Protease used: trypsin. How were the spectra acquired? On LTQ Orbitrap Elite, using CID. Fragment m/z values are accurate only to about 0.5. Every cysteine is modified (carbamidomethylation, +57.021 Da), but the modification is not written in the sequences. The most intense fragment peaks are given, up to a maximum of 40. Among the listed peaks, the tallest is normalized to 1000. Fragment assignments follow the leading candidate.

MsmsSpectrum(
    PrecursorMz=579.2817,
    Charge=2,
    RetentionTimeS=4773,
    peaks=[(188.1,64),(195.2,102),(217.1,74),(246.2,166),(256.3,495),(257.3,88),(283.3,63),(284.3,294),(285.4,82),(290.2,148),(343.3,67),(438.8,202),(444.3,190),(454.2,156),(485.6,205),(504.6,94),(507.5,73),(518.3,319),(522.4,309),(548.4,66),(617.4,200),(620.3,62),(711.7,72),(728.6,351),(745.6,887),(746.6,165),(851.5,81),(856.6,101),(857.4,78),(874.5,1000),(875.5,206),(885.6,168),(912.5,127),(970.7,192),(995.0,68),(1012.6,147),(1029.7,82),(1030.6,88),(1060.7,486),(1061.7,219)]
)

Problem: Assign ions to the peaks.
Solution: 246.2 y2; 617.4 y5; 745.6 y6; 874.5 y7; 1060.7 y8; 284.3 b2; 912.5 b7; 856.6 y7-18; 256.3 a2; 746.6 y6 isotope; 875.5 y7 isotope; 1061.7 y8 isotope

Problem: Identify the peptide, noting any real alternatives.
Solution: PWEQNEQVK, probability 0.99

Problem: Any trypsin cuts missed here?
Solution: No missed sites.

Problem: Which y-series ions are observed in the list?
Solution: y2, y5, y6, y7 and y8.